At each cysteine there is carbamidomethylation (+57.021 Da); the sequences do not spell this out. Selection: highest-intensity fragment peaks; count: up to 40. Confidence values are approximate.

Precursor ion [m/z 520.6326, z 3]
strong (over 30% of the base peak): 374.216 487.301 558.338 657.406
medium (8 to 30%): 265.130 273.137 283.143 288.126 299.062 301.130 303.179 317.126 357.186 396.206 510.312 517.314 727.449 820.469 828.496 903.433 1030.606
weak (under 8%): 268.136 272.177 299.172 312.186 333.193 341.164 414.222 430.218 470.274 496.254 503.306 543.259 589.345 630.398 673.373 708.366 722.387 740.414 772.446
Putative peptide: MVGNKPLYVALAQR
Match confidence: 99%
Competing matches: none
Theoretical neutral mass: 1558.8654 Da; Precursor error: +6.8 ppm; Matched intensity: 53%; Backbone bonds with an ion: 7 of 13; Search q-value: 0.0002; Neutral mass: 1558.876 Da; Stretches of unproven order: M1-K5, P6-L7, Q13-R14
Ion assignments: 303.179 y2+; 357.186 y3-NH3+; 374.216 y3+; 470.274 y4-NH3+; 487.301 y4+; 558.338 y5+; 657.406 y6+; 740.414 b7+; 820.469 y7+; 1030.606 y9+

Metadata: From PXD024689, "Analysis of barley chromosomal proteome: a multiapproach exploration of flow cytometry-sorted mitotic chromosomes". Taxon: Hordeum vulgare. Experimental condition: strain: Morex. The proteins underwent trypsin digestion. The spectra were recorded on maXis.